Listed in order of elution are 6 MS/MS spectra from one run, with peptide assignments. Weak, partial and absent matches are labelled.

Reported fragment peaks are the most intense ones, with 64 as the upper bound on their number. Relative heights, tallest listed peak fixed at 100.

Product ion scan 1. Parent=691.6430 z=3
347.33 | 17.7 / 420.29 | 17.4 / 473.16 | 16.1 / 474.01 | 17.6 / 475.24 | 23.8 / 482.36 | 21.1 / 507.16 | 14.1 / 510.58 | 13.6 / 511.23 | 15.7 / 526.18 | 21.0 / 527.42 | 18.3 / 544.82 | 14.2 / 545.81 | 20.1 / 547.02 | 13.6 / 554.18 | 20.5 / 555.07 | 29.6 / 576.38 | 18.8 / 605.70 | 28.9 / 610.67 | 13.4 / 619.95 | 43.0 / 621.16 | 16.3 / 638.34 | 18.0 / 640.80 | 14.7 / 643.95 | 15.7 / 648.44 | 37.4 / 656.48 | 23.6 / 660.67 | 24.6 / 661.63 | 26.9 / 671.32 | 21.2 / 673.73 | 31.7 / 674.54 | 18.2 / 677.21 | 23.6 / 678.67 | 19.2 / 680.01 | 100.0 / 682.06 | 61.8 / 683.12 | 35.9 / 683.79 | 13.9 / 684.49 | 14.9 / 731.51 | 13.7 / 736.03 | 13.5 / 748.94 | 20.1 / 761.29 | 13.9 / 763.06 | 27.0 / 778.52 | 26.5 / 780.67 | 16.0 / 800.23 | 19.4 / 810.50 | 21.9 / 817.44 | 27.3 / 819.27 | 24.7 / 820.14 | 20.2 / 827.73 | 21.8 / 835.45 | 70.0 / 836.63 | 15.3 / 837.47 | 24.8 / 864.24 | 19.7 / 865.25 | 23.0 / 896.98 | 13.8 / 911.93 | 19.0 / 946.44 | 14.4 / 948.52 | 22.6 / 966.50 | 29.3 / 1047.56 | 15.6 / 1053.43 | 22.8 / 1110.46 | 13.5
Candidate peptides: {"GPEGGGGGSYFSGQGSDTGASLK": "good, 90%"}
PTMs: none | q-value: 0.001 | Protein's organism: Homo sapiens | Termini: one end was not made by the enzyme
Interpreted peaks:
347.33  y3
475.24  y5
576.38  y6
619.95  b14²⁺
638.34  b9-H2O
648.44  b15²⁺
778.52  y8
817.44  y9-H2O
819.27  b10
835.45  y9
836.63  y9+i
946.44  y10-NH3
966.50  b11
1053.43  b12
1110.46  b13

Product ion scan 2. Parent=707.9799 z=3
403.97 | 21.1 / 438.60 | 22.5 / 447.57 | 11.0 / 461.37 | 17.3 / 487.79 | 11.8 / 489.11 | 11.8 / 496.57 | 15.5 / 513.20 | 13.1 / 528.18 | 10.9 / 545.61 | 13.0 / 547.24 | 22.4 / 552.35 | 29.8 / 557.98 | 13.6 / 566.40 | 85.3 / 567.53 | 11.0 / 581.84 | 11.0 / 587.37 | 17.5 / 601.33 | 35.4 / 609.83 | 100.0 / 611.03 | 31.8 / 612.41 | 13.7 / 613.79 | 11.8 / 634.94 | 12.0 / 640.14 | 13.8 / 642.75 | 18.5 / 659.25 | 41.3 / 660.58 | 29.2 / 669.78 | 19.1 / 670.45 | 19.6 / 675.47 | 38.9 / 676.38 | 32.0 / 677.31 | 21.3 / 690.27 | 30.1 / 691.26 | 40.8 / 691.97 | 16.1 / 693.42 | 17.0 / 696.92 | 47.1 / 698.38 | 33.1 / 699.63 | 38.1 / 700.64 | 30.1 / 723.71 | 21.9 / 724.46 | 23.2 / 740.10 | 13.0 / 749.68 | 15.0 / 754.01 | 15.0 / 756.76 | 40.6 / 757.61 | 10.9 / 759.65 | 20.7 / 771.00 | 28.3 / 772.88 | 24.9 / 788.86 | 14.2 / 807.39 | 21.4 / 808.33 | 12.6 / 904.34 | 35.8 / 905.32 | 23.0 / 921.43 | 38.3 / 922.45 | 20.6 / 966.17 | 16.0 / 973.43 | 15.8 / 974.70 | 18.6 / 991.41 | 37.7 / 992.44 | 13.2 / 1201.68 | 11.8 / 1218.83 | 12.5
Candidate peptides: {"S(+79.97)RDATPPVSPINMEDQER": "tentative, 45%", "SRDAT(+79.97)PPVSPINMEDQER": "tentative, 40%"}
Same sequence; the site is what is uncertain.
Protein's organism: Homo sapiens
Interpreted peaks (best match):
461.37  y7²⁺
496.57  b9²⁺
513.20  b5-H3PO4
547.24  y4
552.35  b11-H3PO4²⁺
566.40  y9²⁺
601.33  b11²⁺
609.83  y10²⁺
659.25  y11²⁺
675.47  prec-H3PO4³⁺
690.27  b6-H2O
691.26  b6-NH3
723.71  b13²⁺
756.76  y13²⁺
807.39  y6
808.33  y6+i
904.34  b8
905.32  b8+i
921.43  y7
922.45  y7+i
974.70  b17²⁺
991.41  b9
992.44  b9+i
1201.68  b11

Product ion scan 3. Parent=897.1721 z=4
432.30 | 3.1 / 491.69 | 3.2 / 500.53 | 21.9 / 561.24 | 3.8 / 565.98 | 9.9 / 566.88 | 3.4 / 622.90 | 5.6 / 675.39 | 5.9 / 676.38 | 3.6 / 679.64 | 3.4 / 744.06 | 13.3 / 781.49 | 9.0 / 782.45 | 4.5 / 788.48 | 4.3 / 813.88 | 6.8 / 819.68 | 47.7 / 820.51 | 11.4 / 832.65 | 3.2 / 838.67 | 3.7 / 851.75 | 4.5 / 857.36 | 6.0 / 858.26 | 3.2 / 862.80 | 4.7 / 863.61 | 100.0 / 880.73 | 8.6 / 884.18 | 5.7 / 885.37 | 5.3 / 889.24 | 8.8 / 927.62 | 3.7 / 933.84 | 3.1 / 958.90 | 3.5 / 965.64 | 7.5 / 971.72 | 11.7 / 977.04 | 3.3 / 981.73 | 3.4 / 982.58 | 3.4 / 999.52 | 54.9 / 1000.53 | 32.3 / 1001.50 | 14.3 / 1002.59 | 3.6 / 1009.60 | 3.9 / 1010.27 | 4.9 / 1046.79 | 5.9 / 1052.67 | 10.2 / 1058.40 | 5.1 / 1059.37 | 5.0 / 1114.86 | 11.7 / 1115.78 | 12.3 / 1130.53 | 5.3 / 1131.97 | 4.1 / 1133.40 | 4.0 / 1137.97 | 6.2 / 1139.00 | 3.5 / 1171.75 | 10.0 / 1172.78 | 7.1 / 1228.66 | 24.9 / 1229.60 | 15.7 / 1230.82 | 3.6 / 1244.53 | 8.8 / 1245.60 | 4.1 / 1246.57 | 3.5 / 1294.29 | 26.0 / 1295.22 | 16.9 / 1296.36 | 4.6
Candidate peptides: {"ADAQQN(+0.98)KFN(+0.98)KDQQSAFYEILNMPNLNEEQR": "speculative, 10%", "ADAQ(+0.98)QN(+0.98)KFNKDQQSAFYEILNMPNLNEEQR": "speculative, 5%", "ADAQQ(+0.98)N(+0.98)KFNKDQQSAFYEILNMPNLNEEQR": "speculative, 5%", "ADAQ(+0.98)QNKFN(+0.98)KDQQSAFYEILNMPNLNEEQR": "speculative, 5%"}
Same sequence; the site is what is uncertain.
Interpreted peaks (best match):
432.30  y3
500.53  y8²⁺
561.24  y4
565.98  y9²⁺
675.39  y5
744.06  b19³⁺
781.49  b20³⁺
788.48  y6
819.68  b21³⁺
999.52  y8
1000.53  y8+i
1114.86  b19²⁺
1171.75  b20²⁺
1228.66  b21²⁺
1244.53  y10
1294.29  b22²⁺

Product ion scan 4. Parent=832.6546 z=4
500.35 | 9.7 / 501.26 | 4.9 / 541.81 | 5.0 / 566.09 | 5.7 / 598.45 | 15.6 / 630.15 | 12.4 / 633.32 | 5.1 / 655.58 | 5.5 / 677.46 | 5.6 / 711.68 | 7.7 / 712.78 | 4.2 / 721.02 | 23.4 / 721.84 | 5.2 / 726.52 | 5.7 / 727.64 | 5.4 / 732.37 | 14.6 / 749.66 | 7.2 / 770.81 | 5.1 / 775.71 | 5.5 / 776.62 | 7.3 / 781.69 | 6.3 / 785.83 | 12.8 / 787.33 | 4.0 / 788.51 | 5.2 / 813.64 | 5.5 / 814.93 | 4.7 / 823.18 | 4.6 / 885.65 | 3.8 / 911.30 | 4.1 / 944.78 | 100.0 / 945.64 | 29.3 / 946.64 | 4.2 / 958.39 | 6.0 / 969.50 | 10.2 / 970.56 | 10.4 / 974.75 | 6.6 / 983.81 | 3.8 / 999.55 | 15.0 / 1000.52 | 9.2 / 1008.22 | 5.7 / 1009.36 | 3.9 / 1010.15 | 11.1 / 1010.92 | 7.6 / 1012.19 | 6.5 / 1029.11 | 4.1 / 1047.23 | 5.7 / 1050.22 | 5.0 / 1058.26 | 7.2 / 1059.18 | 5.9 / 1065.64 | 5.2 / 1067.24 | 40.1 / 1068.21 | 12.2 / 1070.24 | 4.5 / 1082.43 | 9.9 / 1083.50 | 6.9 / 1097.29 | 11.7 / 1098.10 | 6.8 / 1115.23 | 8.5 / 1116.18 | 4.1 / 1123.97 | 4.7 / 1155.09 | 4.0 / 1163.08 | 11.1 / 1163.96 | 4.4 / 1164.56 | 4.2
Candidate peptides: {"DQQSAFYEILNMPNLNEEQRN(+0.98)GFIQSLK": "speculative, 35%", "DQQSAFYEILNMPN(+0.98)LNEEQRNGFIQSLK": "speculative, 20%", "DQQSAFYEILNMPNLN(+0.98)EEQRNGFIQSLK": "speculative, 5%"}
Same sequence; the site is what is uncertain.
Interpreted peaks (best match):
598.45  b10²⁺
630.15  y16³⁺
721.02  b12²⁺
944.78  y16²⁺
969.50  b8
1010.15  y17²⁺
1067.24  y18²⁺
1082.43  b9
1083.50  b9+i

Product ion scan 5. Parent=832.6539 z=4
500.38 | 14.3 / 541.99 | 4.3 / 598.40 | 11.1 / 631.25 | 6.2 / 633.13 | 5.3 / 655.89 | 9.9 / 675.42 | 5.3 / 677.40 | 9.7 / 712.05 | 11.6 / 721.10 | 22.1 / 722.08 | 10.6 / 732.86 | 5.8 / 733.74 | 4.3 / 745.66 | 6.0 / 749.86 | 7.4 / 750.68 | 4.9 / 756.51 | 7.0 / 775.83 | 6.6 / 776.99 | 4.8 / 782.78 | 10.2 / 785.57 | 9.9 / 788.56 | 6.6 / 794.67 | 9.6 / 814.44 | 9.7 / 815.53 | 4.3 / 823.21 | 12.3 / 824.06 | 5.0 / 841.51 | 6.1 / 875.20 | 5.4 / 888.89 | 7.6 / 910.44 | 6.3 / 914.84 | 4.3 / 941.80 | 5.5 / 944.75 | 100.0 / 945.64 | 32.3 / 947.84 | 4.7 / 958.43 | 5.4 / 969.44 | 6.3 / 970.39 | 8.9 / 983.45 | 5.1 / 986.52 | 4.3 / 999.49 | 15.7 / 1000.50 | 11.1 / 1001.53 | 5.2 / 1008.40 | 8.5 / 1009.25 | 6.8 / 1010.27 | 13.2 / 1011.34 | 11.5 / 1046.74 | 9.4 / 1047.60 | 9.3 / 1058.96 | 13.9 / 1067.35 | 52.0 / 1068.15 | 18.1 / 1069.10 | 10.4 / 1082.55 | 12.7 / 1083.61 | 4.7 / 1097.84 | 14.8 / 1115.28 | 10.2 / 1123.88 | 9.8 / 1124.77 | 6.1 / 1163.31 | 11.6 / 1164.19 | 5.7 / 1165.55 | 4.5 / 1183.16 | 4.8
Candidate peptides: {"DQQSAFYEILNMPNLNEEQRN(+0.98)GFIQSLK": "tentative, 60%", "DQQSAFYEILNMPNLN(+0.98)EEQRNGFIQSLK": "speculative, 10%", "DQQSAFYEILNMPNLNEEQRNGFIQ(+0.98)SLK": "speculative, 5%", "DQQSAFYEILNMPNLNEEQ(+0.98)RNGFIQSLK": "speculative, 5%"}
Same sequence; the site is what is uncertain.
Interpreted peaks (best match):
677.40  b6
944.75  y16²⁺
969.44  b8
1010.27  y17²⁺
1067.35  y18²⁺
1082.55  b9
1083.61  b9+i
1123.88  y19²⁺ or b19-H2O²⁺

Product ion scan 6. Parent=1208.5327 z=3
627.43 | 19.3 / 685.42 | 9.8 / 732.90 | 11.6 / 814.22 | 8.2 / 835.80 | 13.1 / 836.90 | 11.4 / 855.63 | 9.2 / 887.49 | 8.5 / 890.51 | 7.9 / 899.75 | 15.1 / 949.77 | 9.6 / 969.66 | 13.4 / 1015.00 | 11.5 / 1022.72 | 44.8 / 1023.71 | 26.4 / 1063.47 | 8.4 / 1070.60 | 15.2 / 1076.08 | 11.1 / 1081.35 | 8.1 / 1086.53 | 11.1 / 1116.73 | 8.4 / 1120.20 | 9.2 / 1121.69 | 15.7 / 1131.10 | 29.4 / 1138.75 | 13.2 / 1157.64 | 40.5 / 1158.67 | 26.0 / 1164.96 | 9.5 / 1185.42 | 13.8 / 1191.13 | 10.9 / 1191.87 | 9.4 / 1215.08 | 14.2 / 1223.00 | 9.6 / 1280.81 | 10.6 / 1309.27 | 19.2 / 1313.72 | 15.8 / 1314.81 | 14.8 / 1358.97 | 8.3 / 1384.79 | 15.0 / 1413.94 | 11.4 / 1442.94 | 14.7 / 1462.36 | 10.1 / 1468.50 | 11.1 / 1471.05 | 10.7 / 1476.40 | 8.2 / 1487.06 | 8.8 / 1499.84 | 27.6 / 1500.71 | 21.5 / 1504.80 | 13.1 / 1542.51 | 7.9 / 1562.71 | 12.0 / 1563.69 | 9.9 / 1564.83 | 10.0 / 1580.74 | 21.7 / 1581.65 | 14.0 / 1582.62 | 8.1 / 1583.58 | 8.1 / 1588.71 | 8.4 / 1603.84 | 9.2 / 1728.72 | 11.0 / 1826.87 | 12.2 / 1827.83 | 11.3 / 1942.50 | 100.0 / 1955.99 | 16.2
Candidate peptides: {"TDADSESDN(+0.98)SDNNTIFVQGLGEGVSTDQVGEFFK": "tentative, 55%", "TDADSESDNSDNN(+0.98)TIFVQGLGEGVSTDQVGEFFK": "speculative, 10%", "TDADSESDNSDN(+0.98)NTIFVQGLGEGVSTDQVGEFFK": "speculative, 10%"}
Same sequence; the site is what is uncertain.
Interpreted peaks (best match):
627.43  y5
890.51  y17-H2O²⁺
899.75  y17²⁺
969.66  y8
1022.72  y19²⁺
1070.60  y9
1157.64  y10
1158.67  y10+i
1313.72  y12
1314.81  y12+i
1442.94  y13
1499.84  y14
1500.71  y14+i
1562.71  b15-H2O
1580.74  b15
1581.65  b15+i
1826.87  b17
1827.83  b17+i

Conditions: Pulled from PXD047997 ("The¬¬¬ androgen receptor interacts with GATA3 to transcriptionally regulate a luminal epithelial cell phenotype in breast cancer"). The sample originates from Homo sapiens. Cells formaldehyde cross-linked, chromatin sonicated, immunoprecipitated with AR antibody (or IgG control) on magnetic beads, on-bead tryptic digestion; nano-LC-MS/MS on LTQ Orbitrap Velos; Proteome Discoverer with Mascot/SEQUEST. The digest was prepared with trypsin. Peptides were fragmented with CID and the spectra were recorded on LTQ Orbitrap Velos. The fragment scans are low resolution (about ±0.5 m/z).